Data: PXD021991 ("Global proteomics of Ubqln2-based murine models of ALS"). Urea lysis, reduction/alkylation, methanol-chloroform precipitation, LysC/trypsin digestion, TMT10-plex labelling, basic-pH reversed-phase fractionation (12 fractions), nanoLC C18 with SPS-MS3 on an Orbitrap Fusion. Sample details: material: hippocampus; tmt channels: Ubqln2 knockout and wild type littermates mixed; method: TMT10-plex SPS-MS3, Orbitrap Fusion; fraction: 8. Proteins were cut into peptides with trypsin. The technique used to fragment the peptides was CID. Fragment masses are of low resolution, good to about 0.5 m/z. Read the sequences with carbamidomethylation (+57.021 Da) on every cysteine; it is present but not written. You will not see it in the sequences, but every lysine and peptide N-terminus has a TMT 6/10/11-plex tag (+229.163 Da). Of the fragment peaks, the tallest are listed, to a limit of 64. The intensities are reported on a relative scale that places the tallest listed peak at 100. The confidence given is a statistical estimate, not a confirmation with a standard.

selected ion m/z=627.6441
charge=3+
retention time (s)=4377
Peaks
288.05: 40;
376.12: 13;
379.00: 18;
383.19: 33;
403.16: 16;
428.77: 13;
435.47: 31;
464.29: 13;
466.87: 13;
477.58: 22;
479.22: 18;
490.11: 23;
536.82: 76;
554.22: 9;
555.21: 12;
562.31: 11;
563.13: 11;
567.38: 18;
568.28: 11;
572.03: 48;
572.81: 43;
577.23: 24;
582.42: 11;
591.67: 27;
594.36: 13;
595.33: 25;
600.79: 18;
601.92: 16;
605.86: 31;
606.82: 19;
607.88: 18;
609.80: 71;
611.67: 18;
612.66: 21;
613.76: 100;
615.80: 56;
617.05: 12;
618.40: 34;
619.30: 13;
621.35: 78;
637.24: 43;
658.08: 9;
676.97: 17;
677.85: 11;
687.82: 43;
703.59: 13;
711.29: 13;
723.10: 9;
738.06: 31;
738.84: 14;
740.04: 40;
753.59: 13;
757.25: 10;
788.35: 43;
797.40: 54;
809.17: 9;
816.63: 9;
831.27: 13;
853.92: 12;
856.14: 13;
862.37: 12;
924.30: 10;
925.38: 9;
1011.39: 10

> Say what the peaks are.
b8^2	536.82
b13^2	797.40
b9^2	572.03
b13-H2O^2	788.35
y5	637.24
b12^2	740.04
y2	288.05
y6	738.06
b6^2	435.47
y4	490.11
b7^2	479.22
y3	403.16
b14^2	853.92
b3	555.21
b5	757.25
y8	924.30
y9	1011.39
y7	809.17

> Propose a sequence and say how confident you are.
* HSTSDLSDATFSDIR, probability 0.99

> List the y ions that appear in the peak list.
y2, y3, y4, y5, y6, y7, y8 and y9.

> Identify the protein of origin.
Rho GTPase-activating protein 23 (ARHGAP23, Q9P227, Homo sapiens), residues 676 to 690; number of other genes with the same peptide: 1.